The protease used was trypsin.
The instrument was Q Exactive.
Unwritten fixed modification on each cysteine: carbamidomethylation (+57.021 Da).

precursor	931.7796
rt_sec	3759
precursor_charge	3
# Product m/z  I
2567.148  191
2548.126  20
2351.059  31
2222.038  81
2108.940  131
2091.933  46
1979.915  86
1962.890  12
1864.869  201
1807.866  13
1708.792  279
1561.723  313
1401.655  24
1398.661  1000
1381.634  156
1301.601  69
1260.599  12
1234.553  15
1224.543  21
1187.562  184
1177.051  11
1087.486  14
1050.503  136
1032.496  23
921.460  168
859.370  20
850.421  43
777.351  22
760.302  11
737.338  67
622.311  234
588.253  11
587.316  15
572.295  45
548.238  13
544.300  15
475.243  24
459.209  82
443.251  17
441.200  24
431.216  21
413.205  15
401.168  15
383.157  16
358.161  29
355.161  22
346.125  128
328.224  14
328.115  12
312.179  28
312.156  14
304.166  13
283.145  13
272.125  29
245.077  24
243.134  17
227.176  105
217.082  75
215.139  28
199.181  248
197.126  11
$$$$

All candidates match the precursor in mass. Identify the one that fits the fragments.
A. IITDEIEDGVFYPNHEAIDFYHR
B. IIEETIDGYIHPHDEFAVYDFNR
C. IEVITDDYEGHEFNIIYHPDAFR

Option A: IITDEIEDGVFYPNHEAIDFYHR.

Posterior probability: 99%
Explained peaks: 199.181: a2 | 215.139: int IT | 217.082: int TD | 227.176: b2 | 243.134: int EI | 245.077: int DE | 272.125: int DGV | 304.166: int GVF | 312.179: y2 | 328.115: int TDE-18 | 328.224: b3 | 346.125: int TDE | 358.161: int DEI | 401.168: int EDGV | 443.251: b4 | 459.209: int ITDE | 475.243: y3 | 544.300: a5 | 572.295: b5 | 622.311: y4 | 737.338: y5 | 850.421: y6 | 921.460: y7 | 1032.496: y8-18 | 1050.503: y8 | 1187.562: y9 | 1224.543: y20-18(2+) | 1301.601: y10 | 1381.634: y11-17 | 1398.661: y11 | 1561.723: y12 | 1708.792: y13 | 1807.866: y14 | 1864.869: y15 | 1962.890: y16-17 | 1979.915: y16 | 2091.933: y17-17 | 2108.940: y17 | 2222.038: y18 | 2351.059: y19 | 2567.148: y21